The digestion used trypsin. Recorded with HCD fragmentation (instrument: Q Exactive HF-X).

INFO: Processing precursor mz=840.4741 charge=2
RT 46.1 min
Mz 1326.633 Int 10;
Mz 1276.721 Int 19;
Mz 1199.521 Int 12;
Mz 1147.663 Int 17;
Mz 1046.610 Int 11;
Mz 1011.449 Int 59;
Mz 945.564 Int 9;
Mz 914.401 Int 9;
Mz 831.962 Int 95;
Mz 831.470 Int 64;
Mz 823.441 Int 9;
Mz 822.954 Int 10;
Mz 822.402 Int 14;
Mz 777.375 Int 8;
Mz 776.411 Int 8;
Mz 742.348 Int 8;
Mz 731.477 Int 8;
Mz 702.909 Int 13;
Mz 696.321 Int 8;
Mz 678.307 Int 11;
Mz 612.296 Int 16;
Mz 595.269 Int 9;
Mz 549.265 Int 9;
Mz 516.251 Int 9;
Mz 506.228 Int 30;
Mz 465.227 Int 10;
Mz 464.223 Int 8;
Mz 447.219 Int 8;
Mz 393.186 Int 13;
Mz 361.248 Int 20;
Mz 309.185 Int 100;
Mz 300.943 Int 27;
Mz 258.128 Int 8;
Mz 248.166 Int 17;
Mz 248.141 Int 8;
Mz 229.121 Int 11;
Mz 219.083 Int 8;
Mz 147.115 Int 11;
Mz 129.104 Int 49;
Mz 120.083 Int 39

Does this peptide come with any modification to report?
No modifications to list.

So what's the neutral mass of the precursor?
Neutral mass: 1678.934 Da; formula: (m/z − 1.00728) × 2.

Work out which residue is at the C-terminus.
K = lysine.

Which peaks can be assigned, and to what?
- imm F, 120.08
- y1-18, 129.10
- y1, 147.12
- a2, 248.14
- y2, 248.17
- b2-18, 258.13
- y3, 361.25
- b4-17, 516.25
- y13^2, 702.91
- y7, 731.48
- parent-18^2, 831.47
- parent-17^2, 831.96
- y9, 945.56
- y10, 1046.61
- y11, 1147.66
- y12, 1276.72

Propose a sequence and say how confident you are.
QFKETTDVTGLVLTK
Conf.: 0.99
Another precursor seems to contribute: FKPNSGELGNGAFGMPGDYTSESR/3 at m/z 840.06, with y6 742.35, y8 914.40, y9 1011.45, y11 1199.52